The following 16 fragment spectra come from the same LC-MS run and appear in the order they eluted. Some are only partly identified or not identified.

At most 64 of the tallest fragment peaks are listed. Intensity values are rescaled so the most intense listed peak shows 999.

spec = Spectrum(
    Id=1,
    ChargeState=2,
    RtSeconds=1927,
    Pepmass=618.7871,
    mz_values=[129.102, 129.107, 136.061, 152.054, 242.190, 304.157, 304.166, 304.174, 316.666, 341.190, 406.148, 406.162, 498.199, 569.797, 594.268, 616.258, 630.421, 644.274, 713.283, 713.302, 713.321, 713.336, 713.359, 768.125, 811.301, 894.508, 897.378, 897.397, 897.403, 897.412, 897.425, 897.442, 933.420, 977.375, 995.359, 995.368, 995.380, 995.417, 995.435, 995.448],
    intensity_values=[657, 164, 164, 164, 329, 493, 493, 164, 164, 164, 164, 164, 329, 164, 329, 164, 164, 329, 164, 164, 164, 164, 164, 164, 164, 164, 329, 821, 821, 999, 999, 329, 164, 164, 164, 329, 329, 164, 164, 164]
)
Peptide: LKPSPS[Phospho]QDER
How sure: 0.85
Close rivals: LKPS[Phospho]PSQDER (0.05)
Same sequence; the site is what is uncertain.
PTMs: phosphorylation on S6
Precursor error: +4.0 ppm
Intensity explained: 29%
Protein: Uncharacterized protein (CHLRE_10g450450v5, A0A2K3DB52)
Organism: Chlamydomonas reinhardtii
Assignments for the first candidate: y2+ at 304.166 | y6+ at 811.301 | y6++ at 406.148 | y8+ at 995.380 | y8++ at 498.199 | b2+ at 242.190 | b8+ at 933.420 | y5-H3PO4+ at 616.258 | y6-H3PO4+ at 713.321 | y8-H3PO4+ at 897.403 | y8-H2O+ at 977.375 | precursor-H3PO4++ at 569.797

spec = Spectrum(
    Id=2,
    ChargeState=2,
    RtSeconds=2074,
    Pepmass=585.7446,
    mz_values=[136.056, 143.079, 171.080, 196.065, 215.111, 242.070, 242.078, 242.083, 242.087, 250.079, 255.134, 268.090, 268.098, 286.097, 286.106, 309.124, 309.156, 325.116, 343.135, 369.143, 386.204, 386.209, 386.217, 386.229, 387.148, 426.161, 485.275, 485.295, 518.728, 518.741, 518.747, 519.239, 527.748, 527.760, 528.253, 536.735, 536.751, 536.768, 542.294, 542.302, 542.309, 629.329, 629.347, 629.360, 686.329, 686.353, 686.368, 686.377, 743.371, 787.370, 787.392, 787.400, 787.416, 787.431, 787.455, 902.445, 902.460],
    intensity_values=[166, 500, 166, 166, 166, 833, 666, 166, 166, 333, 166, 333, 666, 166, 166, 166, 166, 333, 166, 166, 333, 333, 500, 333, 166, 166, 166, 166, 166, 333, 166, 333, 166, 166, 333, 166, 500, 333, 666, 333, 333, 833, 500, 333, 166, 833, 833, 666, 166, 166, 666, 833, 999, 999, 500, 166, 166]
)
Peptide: S[Phospho]TDTGSGVGGPR
How sure: 0.60
Close rivals: ST[Phospho]DTGSGVGGPR (0.40)
Same sequence; the site is what is uncertain.
Protein: VASt domain-containing protein (CHLRE_16g664050v5, A0A2K3CTR2)
Organism: Chlamydomonas reinhardtii
Assignments for the first candidate: y4+ at 386.217 | y5+ at 485.275 | y6+ at 542.302 | y7+ at 629.329 | y8+ at 686.353 | y9+ at 787.400 | y10+ at 902.445 | b3-H3PO4+ at 286.106 | b4-H3PO4+ at 387.148 | precursor-H3PO4++ at 536.751

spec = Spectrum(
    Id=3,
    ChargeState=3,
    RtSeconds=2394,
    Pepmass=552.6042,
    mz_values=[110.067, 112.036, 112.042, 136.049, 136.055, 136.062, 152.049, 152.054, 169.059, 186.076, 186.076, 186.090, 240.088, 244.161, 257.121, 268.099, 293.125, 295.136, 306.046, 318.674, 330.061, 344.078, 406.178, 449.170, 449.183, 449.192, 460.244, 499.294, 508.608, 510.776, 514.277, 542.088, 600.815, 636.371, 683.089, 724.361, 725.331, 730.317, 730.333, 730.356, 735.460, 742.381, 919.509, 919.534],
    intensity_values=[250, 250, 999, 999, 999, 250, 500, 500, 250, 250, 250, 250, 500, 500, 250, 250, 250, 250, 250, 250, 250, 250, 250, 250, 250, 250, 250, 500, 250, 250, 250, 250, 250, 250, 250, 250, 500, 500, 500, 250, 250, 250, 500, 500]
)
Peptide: GQATT[Phospho]PTPSVHGPTPK
How sure: 0.80
Close rivals: GQAT[Phospho]TPTPSVHGPTPK (0.10); GQATTPT[Phospho]PSVHGPTPK (0.10)
Same sequence; the site is what is uncertain.
Protein: Rieske domain-containing protein (CHLRE_04g219450v5, A0A2K3DU59)
Organism: Chlamydomonas reinhardtii
Assignments for the first candidate: y2+ at 244.161 | y5+ at 499.294 | y6++ at 318.674 | y9+ at 919.509 | y10++ at 510.776 | b2+ at 186.090 | b3+ at 257.121 | y12-H3PO4++ at 600.815 | b2-NH3+ at 169.059

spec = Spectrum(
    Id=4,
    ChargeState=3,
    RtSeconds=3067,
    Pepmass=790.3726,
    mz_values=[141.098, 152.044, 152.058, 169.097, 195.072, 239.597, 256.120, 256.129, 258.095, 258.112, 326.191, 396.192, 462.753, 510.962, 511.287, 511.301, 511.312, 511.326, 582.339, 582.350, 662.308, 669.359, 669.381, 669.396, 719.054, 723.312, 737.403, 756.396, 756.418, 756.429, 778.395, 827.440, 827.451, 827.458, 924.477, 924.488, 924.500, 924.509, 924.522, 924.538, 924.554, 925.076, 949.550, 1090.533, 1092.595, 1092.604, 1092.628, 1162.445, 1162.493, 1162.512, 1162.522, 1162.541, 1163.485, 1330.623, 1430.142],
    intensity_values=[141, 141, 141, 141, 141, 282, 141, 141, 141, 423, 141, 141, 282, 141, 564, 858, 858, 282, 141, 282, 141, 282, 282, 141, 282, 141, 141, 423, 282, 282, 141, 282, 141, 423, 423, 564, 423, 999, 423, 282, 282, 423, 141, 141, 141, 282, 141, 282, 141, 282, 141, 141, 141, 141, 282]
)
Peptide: QELES[Phospho]LRSSS[Phospho]PAPASSAPAPAR
How sure: 0.45
Close rivals: QELESLRSS[Phospho]S[Phospho]PAPASSAPAPAR (0.15); QELESLRS[Phospho]SS[Phospho]PAPASSAPAPAR (0.10); QELES[Phospho]LRSS[Phospho]SPAPASSAPAPAR (0.10); none of these (0.20)
Same sequence; the site is what is uncertain.
Assignments for the first candidate: y5+ at 511.301 | y6+ at 582.339 | y7+ at 669.359 | y8+ at 756.396 | y9+ at 827.440 | y10+ at 924.488 | y10++ at 462.753 | y12+ at 1092.595 | b2+ at 258.112 | int. PAS at 256.129

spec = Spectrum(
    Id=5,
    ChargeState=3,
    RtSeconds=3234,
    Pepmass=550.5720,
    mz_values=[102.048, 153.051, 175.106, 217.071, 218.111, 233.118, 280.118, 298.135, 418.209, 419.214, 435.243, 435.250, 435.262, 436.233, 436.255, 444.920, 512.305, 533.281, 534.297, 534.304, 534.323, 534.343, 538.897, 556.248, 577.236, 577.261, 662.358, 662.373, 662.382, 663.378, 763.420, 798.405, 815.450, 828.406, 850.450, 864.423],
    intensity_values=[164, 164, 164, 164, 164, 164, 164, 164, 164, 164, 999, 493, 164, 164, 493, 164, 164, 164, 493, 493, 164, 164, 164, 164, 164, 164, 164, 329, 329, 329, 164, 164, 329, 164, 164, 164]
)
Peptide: MS[Phospho]EVGSESTQVPYR
How sure: 0.60
Close rivals: MSEVGS[Phospho]ESTQVPYR (0.25)
Same sequence; the site is what is uncertain.
Assignments for the first candidate: y3+ at 435.243 | y4+ at 534.304 | y5+ at 662.358 | y6+ at 763.420 | y7+ at 850.450 | y3-NH3+ at 418.209

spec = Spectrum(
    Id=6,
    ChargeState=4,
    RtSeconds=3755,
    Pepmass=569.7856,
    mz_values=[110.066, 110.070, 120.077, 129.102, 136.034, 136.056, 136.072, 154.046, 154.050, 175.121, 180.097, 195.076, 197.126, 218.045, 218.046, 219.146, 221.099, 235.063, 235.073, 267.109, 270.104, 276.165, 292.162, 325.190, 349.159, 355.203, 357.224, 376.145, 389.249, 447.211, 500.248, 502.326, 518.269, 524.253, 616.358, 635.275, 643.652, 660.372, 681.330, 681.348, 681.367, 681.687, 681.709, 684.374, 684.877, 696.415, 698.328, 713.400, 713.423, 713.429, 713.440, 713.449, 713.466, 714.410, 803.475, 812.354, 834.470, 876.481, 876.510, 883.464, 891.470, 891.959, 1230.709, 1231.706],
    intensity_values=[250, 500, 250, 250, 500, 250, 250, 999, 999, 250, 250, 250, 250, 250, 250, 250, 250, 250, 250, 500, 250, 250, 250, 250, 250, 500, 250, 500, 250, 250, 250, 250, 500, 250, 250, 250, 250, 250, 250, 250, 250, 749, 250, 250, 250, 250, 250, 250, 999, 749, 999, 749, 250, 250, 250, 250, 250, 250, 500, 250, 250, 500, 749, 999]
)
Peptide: SM[Oxidation]LM[Oxidation]DAVEHPEKYPNLTIR
How sure: 0.99
Close rivals: none close
PTMs: oxidation on M2 and oxidation on M4
Precursor error: +6.8 ppm
Intensity explained: 18%
Assignments: y1+ at 175.121 | y3+ at 389.249 | y4+ at 502.326 | y6+ at 713.429 | y6++ at 357.224 | y7+ at 876.481 | y11++ at 684.374 | y15++ at 891.470 | y16+++ at 643.652 | y17+++ at 681.348 | b2+ at 235.073 | y6-NH3+ at 696.415 | Imm-H at 110.070 | y11++ isotope at 684.877

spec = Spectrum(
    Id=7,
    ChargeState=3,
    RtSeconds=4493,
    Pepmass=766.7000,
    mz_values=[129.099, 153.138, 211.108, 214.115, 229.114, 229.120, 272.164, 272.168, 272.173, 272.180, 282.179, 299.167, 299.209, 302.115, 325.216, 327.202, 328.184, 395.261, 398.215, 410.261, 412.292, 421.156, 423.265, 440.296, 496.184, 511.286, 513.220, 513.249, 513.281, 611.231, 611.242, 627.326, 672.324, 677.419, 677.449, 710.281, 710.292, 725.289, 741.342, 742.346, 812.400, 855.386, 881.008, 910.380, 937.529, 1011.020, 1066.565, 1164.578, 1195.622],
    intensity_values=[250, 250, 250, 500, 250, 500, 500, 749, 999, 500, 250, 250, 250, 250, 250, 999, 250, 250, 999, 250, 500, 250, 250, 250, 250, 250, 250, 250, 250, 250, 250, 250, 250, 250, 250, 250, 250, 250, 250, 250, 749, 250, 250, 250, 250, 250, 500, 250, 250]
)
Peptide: EVVPGM[Oxidation]VLTGM[Oxidation]ELAEVDGS[Phospho]PR
How sure: 0.90
Close rivals: none close
PTMs: oxidation on M6, oxidation on M11 and phosphorylation on S19
Precursor error: +20.1 ppm
Intensity explained: 35%
Protein: Thiamine thiazole synthase, chloroplastic (THI1, A8J9T5)
Organism: Chlamydomonas reinhardtii
Assignments: y2+ at 272.173 | y4+ at 496.184 | y5+ at 611.231 | y6+ at 710.292 | y8+ at 910.380 | b2+ at 229.120 | b3+ at 328.184 | y3-H2O+ at 421.156 | y4-H3PO4+ at 398.215 | y5-H3PO4+ at 513.249 | y7-H3PO4+ at 741.342 | y8-H3PO4+ at 812.400 | b2-H2O+ at 211.108 | int. LTG at 272.164

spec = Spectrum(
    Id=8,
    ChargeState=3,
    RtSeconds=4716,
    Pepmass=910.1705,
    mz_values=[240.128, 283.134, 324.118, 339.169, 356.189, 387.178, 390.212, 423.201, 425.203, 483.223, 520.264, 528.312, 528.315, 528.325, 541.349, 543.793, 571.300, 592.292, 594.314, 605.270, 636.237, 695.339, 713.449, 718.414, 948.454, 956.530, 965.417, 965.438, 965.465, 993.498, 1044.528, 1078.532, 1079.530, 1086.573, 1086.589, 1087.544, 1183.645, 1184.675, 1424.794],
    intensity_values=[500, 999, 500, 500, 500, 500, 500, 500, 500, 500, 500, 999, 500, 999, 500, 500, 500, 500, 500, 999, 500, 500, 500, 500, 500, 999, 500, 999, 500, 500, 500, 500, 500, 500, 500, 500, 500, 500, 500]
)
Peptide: GHLDNISNNLLIGAINIENGKPNAVK
How sure: 0.90
Close rivals: none close
PTMs: none
Precursor error: +8.4 ppm
Intensity explained: 24%
Protein: Aconitate hydratase, mitochondrial (CHLRE_01g042750v5, A0A2K3E7I5)
Organism: Chlamydomonas reinhardtii
Assignments: y5+ at 528.315 | y9+ at 956.530 | y11+ at 1183.645 | y14+ at 1424.794 | b4+ at 423.201 | b9+ at 965.438 | b9++ at 483.223 | b10+ at 1078.532 | b10+ isotope at 1079.530

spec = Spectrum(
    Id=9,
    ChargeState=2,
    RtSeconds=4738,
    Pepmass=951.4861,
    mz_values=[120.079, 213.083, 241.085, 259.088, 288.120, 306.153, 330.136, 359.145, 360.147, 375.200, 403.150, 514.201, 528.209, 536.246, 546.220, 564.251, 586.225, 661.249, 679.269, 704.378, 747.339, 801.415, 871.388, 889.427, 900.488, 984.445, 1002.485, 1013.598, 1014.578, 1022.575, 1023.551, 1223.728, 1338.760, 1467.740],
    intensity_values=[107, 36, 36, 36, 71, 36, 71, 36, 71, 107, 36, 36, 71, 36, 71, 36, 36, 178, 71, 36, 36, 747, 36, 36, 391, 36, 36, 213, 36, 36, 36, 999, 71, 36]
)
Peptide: FGTEEDPIIVPSLEAER
How sure: 0.90
Close rivals: none close
PTMs: none
Precursor error: +8.3 ppm
Intensity explained: 74%
Protein: Uncharacterized protein (CHLRE_13g567600v5, A8HRZ4)
Organism: Chlamydomonas reinhardtii
Assignments: y3+ at 375.200 | y7+ at 801.415 | y8+ at 900.488 | y11+ at 1223.728 | y12+ at 1338.760 | b3+ at 306.153 | b6+ at 679.269 | b9+ at 1002.485 | b5-H2O+ at 546.220 | b6-H2O+ at 661.249 | b8-H2O+ at 871.388 | int. GTE at 288.120 | Imm-F at 120.079

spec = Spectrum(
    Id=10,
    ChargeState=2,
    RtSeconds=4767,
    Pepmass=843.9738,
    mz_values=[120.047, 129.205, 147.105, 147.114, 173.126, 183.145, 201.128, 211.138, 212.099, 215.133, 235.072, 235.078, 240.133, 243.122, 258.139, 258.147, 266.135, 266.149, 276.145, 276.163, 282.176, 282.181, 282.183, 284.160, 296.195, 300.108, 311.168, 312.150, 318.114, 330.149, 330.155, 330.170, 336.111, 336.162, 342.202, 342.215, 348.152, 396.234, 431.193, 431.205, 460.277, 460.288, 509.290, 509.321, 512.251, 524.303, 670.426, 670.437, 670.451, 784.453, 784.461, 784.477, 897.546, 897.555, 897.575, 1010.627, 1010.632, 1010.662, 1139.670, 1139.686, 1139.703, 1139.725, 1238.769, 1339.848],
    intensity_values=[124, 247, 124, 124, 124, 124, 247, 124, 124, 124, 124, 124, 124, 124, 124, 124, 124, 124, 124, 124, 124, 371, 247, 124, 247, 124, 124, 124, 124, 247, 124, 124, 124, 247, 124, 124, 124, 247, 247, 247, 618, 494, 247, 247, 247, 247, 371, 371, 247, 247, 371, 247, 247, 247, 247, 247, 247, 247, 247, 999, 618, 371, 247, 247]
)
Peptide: ISM[Oxidation]TVELINPIAIEK
How sure: 0.99
Close rivals: none close
PTMs: oxidation on M3
Precursor error: +3.4 ppm
Intensity explained: 25%
Protein: Elongation factor Tu, chloroplastic (tufA, P17746)
Organism: Chlamydomonas reinhardtii
Assignments: y1+ at 147.114 | y4+ at 460.277 | y6+ at 670.426 | y7+ at 784.453 | y8+ at 897.546 | y9+ at 1010.627 | y10+ at 1139.670 | b3+ at 348.152 | y2-H2O+ at 258.147 | b3-CH4SO+ at 284.160 | b3-H2O+ at 330.149 | b4-H2O+ at 431.193 | a2+ at 173.126 | int. PIA at 282.181 | int. VEL at 342.202

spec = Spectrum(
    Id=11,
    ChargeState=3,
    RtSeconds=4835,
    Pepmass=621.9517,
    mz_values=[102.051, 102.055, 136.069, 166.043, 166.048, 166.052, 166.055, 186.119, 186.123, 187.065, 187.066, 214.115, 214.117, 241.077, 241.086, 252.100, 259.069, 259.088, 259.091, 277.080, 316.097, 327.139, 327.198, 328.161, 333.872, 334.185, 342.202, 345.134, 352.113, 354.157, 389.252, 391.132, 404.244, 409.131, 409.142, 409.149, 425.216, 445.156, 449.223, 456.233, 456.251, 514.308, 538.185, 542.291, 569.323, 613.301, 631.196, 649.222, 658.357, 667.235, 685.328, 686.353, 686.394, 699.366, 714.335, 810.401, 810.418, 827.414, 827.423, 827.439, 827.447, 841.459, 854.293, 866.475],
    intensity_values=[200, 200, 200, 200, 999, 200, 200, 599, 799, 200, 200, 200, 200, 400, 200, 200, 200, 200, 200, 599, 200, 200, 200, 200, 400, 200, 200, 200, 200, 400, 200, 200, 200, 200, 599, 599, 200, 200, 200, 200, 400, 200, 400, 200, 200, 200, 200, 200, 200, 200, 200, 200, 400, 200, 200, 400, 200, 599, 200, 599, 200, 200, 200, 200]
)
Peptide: NVLELEELAGEEEGGEM[Oxidation]
How sure: 0.99
Close rivals: none close
PTMs: oxidation on M17
Precursor error: +12.9 ppm
Intensity explained: 33%
Protein: Dynein regulatory complex subunit 3 (DRC3, A8IVX2)
Organism: Chlamydomonas reinhardtii
Assignments: y1+ at 166.052 | y3+ at 352.113 | y4+ at 409.142 | y5+ at 538.185 | y6+ at 667.235 | b2+ at 214.117 | b3+ at 327.198 | b4+ at 456.251 | b5+ at 569.323 | b7+ at 827.414 | y2-H2O+ at 277.080 | y4-H2O+ at 391.132 | y6-H2O+ at 649.222 | b7-NH3+ at 810.401 | a2+ at 186.123 | int. VLE at 342.202 | int. GEEE at 445.156 | Imm-E at 102.055

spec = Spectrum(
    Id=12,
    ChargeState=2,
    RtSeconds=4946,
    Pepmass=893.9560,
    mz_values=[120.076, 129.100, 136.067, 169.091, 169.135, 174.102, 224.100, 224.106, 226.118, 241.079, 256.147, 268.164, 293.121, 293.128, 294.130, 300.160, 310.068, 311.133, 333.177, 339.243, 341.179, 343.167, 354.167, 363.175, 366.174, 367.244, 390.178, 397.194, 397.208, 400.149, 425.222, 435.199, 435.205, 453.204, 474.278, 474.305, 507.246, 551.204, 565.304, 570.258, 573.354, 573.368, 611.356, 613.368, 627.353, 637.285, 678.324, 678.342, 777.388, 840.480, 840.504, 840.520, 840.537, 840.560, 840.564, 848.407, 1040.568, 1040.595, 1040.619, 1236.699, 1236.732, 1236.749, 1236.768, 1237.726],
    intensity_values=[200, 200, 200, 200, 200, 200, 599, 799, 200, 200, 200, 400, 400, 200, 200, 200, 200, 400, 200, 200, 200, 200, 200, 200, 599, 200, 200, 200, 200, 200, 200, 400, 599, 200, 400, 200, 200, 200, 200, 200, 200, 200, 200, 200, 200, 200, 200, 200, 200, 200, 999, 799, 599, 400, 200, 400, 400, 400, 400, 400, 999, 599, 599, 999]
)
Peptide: AAS[Phospho]PGSPVAEPAVVLWR
How sure: 0.65
Close rivals: AASPGS[Phospho]PVAEPAVVLWR (0.25)
Same sequence; the site is what is uncertain.
Protein: DNA-directed RNA polymerase III subunit RPC3 (CHLRE_16g673900v5, A0A2K3CVJ2)
Organism: Chlamydomonas reinhardtii
Assignments for the first candidate: y3+ at 474.278 | y4+ at 573.354 | y7+ at 840.504 | y9+ at 1040.595 | y11+ at 1236.699 | b5-H3PO4+ at 366.174 | b6-H3PO4+ at 453.204

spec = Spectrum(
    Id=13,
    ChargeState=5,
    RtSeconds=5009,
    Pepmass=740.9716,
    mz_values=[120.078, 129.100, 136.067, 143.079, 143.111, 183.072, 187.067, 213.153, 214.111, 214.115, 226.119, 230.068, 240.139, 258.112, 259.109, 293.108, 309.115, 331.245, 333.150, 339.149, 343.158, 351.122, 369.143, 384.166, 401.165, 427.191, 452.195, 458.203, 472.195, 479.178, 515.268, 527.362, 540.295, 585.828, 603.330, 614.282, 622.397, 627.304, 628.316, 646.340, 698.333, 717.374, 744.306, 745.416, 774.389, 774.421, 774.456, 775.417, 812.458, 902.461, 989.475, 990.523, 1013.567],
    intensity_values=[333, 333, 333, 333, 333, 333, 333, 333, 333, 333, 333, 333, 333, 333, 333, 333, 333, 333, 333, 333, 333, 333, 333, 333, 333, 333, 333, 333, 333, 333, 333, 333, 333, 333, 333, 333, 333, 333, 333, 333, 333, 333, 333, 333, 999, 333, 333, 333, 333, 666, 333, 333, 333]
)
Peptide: KLTIAQQSASAAAAAAAEAAEAEAEGAEESGAGAGEEIAK
How sure: 0.60
Close rivals: none of these (0.40)
Assignments: y6+ at 646.340 | y7+ at 717.374 | y8+ at 774.389 | y10+ at 902.461 | y11+ at 989.475 | b5+ at 527.362 | b12++ at 585.828 | b22-NH3++ at 990.523

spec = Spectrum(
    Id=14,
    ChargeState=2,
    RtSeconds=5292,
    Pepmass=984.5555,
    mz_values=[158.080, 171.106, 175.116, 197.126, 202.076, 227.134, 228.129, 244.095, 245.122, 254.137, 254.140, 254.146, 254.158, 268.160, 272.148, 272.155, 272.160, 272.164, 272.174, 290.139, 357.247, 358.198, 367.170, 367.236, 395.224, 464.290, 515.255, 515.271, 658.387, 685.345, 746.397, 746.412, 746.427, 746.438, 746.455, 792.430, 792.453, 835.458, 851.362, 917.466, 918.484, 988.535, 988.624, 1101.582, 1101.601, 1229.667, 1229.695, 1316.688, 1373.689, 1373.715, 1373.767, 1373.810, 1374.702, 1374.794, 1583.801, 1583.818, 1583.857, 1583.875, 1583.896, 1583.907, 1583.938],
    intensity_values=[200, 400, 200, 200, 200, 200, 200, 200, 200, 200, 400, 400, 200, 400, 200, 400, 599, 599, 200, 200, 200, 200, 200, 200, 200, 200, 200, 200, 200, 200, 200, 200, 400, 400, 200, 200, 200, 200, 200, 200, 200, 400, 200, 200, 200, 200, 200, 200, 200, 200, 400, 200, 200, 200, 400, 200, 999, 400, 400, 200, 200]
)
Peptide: VATLPLGSGALAGNPFLVDR
How sure: 0.99
Close rivals: none close
PTMs: none
Precursor error: +6.3 ppm
Intensity explained: 27%
Assignments: y1+ at 175.116 | y6+ at 746.412 | y8+ at 917.466 | y9+ at 988.535 | y10+ at 1101.601 | y12+ at 1229.667 | y13+ at 1316.688 | y14+ at 1373.715 | y16+ at 1583.857 | y16++ at 792.430 | b3+ at 272.160 | b3-H2O+ at 254.146 | b4-H2O+ at 367.236 | b5-H2O+ at 464.290

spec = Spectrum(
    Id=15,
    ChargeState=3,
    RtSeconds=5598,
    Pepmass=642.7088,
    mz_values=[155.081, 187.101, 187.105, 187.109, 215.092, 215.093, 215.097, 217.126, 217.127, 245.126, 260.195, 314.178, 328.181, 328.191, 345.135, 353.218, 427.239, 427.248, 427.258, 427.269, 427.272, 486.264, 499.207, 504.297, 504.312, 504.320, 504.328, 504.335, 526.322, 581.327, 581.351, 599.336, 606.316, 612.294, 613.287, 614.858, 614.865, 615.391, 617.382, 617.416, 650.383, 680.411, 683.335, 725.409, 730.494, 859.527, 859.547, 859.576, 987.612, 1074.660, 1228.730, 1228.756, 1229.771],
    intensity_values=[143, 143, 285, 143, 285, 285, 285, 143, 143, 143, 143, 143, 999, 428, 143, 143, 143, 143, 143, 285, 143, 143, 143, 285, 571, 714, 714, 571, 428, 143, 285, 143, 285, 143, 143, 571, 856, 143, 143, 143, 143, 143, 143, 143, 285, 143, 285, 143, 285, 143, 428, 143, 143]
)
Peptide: DVLVVTAPGSGAEIIPFLK
How sure: 0.90
Close rivals: none close
PTMs: none
Precursor error: +8.9 ppm
Intensity explained: 27%
Protein: ADP,ATP carrier protein (CHLRE_08g358526v5, A8JID6)
Organism: Chlamydomonas reinhardtii
Assignments: y2+ at 260.195 | y4+ at 504.320 | y5+ at 617.416 | y6+ at 730.494 | y7+ at 859.527 | y9+ at 987.612 | y12++ at 614.858 | y13++ at 650.383 | b3+ at 328.191 | b4+ at 427.258 | b5+ at 526.322 | b7-H2O+ at 680.411 | a2+ at 187.109

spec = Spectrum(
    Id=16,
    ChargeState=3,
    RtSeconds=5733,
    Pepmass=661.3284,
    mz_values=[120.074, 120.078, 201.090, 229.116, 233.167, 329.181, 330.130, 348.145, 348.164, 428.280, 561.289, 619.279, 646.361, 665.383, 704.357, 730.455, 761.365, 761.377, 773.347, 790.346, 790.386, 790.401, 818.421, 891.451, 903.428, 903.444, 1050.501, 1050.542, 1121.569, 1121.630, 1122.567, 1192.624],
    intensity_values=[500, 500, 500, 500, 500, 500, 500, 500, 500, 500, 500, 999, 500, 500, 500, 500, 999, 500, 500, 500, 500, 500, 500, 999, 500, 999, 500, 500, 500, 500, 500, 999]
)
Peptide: AEFIDDVAAFLEGKDADR
How sure: 0.90
Close rivals: none close
PTMs: none
Precursor error: +10.3 ppm
Intensity explained: 49%
Protein: Prefoldin subunit 3 (CHLRE_06g261650v5, A8HXD3)
Organism: Chlamydomonas reinhardtii
Assignments: y7+ at 790.386 | y8+ at 903.444 | y9+ at 1050.501 | y10+ at 1121.569 | y10++ at 561.289 | y11+ at 1192.624 | y14++ at 761.365 | y16++ at 891.451 | b2+ at 201.090 | b3+ at 348.164 | y7-NH3+ at 773.347 | int. DDV at 330.130 | Imm-F at 120.078 | y10+ isotope at 1122.567

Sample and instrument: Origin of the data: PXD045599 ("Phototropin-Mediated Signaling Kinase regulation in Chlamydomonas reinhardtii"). The sample under study is from Chlamydomonas reinhardtii. The sample was digested using trypsin. Instrument | TripleTOF 5600.